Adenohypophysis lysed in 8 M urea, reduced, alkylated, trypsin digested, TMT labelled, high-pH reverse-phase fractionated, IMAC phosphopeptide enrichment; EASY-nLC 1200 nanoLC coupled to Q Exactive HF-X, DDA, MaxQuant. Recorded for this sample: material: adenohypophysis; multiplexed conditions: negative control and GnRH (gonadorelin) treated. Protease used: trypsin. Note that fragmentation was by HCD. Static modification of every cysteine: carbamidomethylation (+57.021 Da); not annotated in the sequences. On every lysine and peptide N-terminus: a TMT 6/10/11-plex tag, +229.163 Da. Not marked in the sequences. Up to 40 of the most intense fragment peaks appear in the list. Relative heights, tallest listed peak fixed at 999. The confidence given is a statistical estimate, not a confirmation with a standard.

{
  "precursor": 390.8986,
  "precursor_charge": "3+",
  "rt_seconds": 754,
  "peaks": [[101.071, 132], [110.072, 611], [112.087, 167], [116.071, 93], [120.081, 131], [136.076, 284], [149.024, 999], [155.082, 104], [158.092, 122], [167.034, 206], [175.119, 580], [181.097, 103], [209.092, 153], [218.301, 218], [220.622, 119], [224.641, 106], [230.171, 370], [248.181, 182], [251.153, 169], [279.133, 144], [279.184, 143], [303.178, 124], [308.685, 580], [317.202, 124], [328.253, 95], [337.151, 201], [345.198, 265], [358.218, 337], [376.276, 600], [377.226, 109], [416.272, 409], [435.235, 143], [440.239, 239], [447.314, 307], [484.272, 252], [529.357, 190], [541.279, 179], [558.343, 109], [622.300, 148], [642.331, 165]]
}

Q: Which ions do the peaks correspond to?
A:
| m/z | ion |
|---|---|
| 175.119 | y1 |
| 303.178 | y2 |
| 440.239 | y3 |
| 220.622 | y3++ |
| 541.279 | y4 |
| 642.331 | y5 |
| 317.202 | b1 |
| 416.272 | b2 |
| 529.357 | b3 |
| 158.092 | y1-NH3 |
| 101.071 | imm Q |
| 110.072 | imm H |
| 112.087 | imm R-NH3 |
| 230.171 | tag ion |

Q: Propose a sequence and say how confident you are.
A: SVLTTHQR (prob. 99%)

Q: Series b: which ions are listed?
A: b1, b2 and b3.

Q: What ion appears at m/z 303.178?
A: That peak, m/z 303.178, is y2: the last 2 residues (QR), charge 1+.

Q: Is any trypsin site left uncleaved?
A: None were missed.

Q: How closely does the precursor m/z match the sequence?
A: We calculate m/z 390.8979, so the error is +1.7 ppm.